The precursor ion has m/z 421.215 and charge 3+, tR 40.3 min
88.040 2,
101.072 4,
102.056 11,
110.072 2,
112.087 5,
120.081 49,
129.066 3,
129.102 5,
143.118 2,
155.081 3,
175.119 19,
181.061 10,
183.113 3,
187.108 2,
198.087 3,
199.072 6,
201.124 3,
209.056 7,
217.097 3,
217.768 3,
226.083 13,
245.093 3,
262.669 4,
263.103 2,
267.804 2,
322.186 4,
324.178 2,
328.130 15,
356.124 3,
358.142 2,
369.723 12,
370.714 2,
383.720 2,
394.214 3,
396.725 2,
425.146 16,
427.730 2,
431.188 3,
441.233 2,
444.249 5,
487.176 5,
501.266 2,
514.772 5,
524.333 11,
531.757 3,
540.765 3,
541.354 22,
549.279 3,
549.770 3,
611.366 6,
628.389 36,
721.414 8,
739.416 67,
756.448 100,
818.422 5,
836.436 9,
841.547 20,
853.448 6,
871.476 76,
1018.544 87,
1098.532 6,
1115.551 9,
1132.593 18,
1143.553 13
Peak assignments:
y1 +R: 175.119
y4 +PLR: 541.354
y5 +S: 628.389
y6 +Q: 756.448
y7 +D: 871.476
y8 +F: 1018.544
y9 +N: 1132.593
y4-NH3: 524.333
y4-NH3^2+: 262.669
y5-NH3: 611.366
y6-NH3: 739.416
y6-H2O^2+: 369.723
y7-NH3^2+: 427.730
y8-NH3^2+: 501.266
y9-NH3: 1115.551
b2-H2O: 226.083
a1: 102.056
internal FD: 263.103
imm. D: 88.040
imm. Q: 101.072
imm. R-NH3: 112.087
imm. F: 120.081
Putative peptide: ENFDQSPLRR [99%]
Matched intensity: 73%
Bond coverage: 7 of 9
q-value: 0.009
Protein match: DENN domain-containing protein 5B (DENND5B, Q6ZUT9)
Precursor neutral mass: 1260.623 Da
Order taken from the database: P7-R9

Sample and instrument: Source organism: Homo sapiens. Conditions of this sample: extract: MHC class I immunoprecipitated peptides. The experiment did not involve protease digestion of the sample. Data acquired on orbitrap.